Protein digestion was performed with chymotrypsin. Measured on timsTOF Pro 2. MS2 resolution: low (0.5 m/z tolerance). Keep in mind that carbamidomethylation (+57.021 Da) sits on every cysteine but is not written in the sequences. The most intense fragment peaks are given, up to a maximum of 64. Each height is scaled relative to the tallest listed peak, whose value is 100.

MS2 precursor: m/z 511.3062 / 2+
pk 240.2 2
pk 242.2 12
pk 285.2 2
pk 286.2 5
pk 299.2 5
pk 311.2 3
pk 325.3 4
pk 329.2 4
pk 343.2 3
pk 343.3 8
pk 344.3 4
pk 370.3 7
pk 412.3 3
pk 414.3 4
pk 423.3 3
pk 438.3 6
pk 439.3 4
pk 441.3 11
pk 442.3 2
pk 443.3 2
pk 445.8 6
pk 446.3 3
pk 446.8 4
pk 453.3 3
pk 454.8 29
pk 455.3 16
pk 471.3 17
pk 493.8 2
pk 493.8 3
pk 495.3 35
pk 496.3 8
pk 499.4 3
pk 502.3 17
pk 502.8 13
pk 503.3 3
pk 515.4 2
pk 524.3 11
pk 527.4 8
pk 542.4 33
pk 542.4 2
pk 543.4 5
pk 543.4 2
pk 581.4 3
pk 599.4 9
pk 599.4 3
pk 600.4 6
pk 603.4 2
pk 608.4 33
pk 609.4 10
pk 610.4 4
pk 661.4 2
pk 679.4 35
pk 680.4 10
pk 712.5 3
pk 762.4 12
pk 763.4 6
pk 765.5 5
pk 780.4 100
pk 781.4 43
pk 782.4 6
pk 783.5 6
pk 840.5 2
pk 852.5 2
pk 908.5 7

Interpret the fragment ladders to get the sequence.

Precursor (2+) at m/z 511.3062: neutral mass 1020.598 Da.

We read the y series from the C-terminus, starting from water plus a proton (19.018):
y(n) 438.3: +419.3 = an unread stretch
y(n) 495.3: +57.0 = G
y(n) 608.4: +113.1 = L/I
y(n) 679.4: +71.0 = A
y(n) 780.4: +101.0 = T
y(n) 908.5: +128.1 = K/Q
End of the y ladder to MH+: 113.1 = L/I

b ladder as read from the N-terminus, with a proton (1.007) as the base:
b2 242.2: +241.2 = maybe K/Q + L/I; order not shown
b3 343.3: +101.1 = T
b4 414.3: +71.0 = A
b5 527.4: +113.1 = L/I
b7 712.5: +185.1 = maybe A + N, or G + K/Q; order not shown
b(n) 840.5: +128.0 = maybe K/Q, or A + G; order not shown
MH+ - H2O - last b ion: 163.1 = Y

b 712.5 plus y 438.3 differs from the neutral mass plus two protons by 128.2 = K/Q

These steps get as far as L(K/Q)TALG(K/Q)<128.0>Y, leaving the gaps open. Read L as L or I.

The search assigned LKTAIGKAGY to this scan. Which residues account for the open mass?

128.0: AG, 128.059 by calculation
Its calculated mass is 1020.597 Da, and the precursor gives 1020.598.

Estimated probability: 99%
Assignments: 780.4 (y8), 781.4 (y8 13C), 495.3 (y5), 679.4 (y7), 608.4 (y6), 454.8 (y9 2+), 502.3 (precursor-H2O 2+), 762.4 (y8-H2O), 242.2 (b2), 680.4 (y7 13C), 609.4 (y6 13C), 527.4 (b5), 496.3 (y5 13C), 343.3 (b3), 908.5 (y9), 438.3 (y4), 765.5 (b8-H2O), 414.3 (b4), 325.3 (b3-H2O), 499.4 (a5), 712.5 (b7), 840.5 (b9), 661.4 (y7-H2O)